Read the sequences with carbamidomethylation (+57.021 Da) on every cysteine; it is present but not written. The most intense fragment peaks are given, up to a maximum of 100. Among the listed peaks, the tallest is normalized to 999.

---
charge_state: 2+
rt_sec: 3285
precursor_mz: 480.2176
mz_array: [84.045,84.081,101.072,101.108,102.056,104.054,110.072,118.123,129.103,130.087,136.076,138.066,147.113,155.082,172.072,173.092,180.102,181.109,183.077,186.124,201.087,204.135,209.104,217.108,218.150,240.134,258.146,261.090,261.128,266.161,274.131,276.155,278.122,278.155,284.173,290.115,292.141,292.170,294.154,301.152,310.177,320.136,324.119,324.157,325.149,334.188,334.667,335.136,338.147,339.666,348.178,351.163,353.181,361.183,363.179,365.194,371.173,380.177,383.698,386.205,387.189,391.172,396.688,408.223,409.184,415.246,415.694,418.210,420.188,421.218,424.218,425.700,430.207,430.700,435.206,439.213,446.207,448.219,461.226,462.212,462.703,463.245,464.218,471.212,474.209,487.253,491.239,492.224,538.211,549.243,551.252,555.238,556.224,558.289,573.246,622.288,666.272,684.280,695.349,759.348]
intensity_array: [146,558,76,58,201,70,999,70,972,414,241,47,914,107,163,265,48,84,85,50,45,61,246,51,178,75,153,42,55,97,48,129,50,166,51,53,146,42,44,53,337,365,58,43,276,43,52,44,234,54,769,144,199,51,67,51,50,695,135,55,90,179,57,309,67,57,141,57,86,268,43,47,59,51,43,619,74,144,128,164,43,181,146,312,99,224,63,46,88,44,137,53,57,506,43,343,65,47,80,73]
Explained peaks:
84.045 → immonium E-H2O
84.081 → immonium K-NH3
101.072 → immonium Q
101.108 → immonium K
102.056 → a1
104.054 → immonium M
110.072 → immonium H
129.103 → y1-H2O
130.087 → y1-NH3
147.113 → y1
173.092 → a2
183.077 → b2-H2O
201.087 → b2
258.146 → y2-H2O
276.155 → y2
320.136 → b3-H2O
338.147 → b3
348.178 → y6-CH4SO 2+
371.173 → y6-H2O 2+
380.177 → y6 2+
383.698 → y7-CH4SO 2+
386.205 → y3-H2O
387.189 → y3-NH3
391.172 → b4-H2O
409.184 → b4
415.694 → y7 2+
448.219 → prec-CH4SO 2+
471.212 → prec-H2O 2+
487.253 → y4-CH4SO
492.224 → b5-CH4SO
538.211 → b5-H2O
551.252 → y4
556.224 → b5
558.289 → y5-CH4SO
622.288 → y5
666.272 → b6-H2O
684.280 → b6
695.349 → y6-CH4SO
759.348 → y6
Matches:
1. EAHAM(ox)QEK [0.99]
Mods: oxidation on M5; Calculated monoisotopic mass: 958.4178 Da; Intensity explained: 61%; Bonds covered: 7 of 7; Precursor neutral mass: 958.421 Da

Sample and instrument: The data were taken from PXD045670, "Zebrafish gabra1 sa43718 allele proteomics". Taxon: Danio rerio. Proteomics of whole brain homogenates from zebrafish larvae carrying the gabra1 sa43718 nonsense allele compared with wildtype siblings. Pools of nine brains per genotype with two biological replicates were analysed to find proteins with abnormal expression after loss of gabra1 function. The sample: material: whole brain homogenate. Digestion enzyme: trypsin. Mass spectrometer used: Q Exactive.